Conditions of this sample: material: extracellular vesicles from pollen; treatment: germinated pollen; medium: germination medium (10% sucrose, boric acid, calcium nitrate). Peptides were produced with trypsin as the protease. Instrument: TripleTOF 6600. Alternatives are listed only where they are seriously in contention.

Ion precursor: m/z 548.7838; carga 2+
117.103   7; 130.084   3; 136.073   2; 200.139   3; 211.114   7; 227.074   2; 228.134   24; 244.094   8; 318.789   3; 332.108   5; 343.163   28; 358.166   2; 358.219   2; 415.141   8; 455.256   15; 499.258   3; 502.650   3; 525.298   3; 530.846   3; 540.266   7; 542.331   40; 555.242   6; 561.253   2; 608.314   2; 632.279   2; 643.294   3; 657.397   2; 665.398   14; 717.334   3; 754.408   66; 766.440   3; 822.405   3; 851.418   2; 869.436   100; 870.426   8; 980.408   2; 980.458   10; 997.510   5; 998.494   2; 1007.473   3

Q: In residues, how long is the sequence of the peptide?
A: Length: 10 residues.

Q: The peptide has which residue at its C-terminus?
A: The residue is lysine (K).

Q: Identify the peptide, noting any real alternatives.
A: VQDPDPGLQK - very strong

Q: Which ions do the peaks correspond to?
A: {"y1-NH3": 130.084, "a2": 200.139, "b2": 228.134, "int. QD": 244.094, "b3": 343.163, "y9²⁺": 499.258, "y5-NH3": 525.298, "parent-NH3²⁺": 540.266, "y5": 542.331, "b5": 555.242, "y7": 754.408, "b8": 822.405, "y8-H2O": 851.418, "y8": 869.436, "y9-NH3": 980.458, "y9": 997.510}